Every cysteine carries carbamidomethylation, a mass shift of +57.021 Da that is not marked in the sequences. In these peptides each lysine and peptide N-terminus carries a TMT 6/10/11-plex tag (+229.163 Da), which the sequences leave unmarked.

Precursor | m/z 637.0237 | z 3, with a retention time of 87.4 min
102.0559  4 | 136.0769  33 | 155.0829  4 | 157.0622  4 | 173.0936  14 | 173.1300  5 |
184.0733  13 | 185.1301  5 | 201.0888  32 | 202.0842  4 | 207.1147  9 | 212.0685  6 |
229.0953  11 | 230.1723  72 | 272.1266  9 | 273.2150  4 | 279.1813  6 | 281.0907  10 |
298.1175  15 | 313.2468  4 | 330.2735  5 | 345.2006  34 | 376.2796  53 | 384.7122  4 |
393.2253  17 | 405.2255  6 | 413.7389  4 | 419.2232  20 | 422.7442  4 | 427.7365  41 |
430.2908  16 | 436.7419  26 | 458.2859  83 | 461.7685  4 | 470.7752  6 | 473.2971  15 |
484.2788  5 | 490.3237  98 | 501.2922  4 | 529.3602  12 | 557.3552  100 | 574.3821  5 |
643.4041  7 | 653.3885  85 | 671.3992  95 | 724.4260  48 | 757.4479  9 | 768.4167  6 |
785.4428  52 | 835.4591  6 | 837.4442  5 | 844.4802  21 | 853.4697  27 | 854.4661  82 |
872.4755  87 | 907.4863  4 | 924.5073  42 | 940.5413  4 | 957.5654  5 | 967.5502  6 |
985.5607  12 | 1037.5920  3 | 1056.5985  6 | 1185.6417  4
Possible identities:
  DLVNNSIAEAYNK 0.99
Formula: C78[13C]8H139N19[15N]2O27
Monoisotopic mass: 1908.0358 Da
Precursor mass error: +7.0 ppm
Backbone bonds with an ion: 12 of 12
Source protein: AAA ATPase (Dhaf_0648, B8FVS7)
Position in protein: 316-328
Species: Desulfitobacterium hafniense
Measured neutral mass: 1908.049 Da
Peak assignments: imm E = 102.06, imm Y = 136.08, int AE-CO = 173.09, int NS-H2O = 184.07, int IA = 185.13, int AE = 201.09, int NS = 202.08, int NN = 229.10, whole tag = 230.17, int AEA = 272.13, b1 = 345.20, y1 = 376.28, a2 = 430.29, b2 = 458.29, y2-NH3 = 473.30, y2 = 490.32, a3 = 529.36, b3 = 557.36, a4 = 643.40, y3 = 653.39, b4 = 671.40, y4 = 724.43, a5 = 757.45, b5-NH3 = 768.42, b5 = 785.44, y5-H2O = 835.46, a6 = 844.48, y5 = 853.47, b6-H2O = 854.47, b6 = 872.48, y6-NH3 = 907.49, y6 = 924.51, a7 = 957.57, b7-H2O = 967.55, b7 = 985.56, y7 = 1037.59, b8 = 1056.60, b9 = 1185.64

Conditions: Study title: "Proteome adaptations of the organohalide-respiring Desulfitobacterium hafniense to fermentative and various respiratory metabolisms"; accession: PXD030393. Biological source: Desulfitobacterium hafniense DCB-2. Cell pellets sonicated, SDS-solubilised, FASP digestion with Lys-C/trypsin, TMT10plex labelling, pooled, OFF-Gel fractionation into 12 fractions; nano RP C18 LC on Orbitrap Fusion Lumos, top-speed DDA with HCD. Recorded for this sample: strain: DCB-2; material: cells; extract: OFF-Gel peptide fraction; fraction: 01. The digest was prepared with trypsin. Data were collected with HCD fragmentation on Orbitrap Fusion Lumos.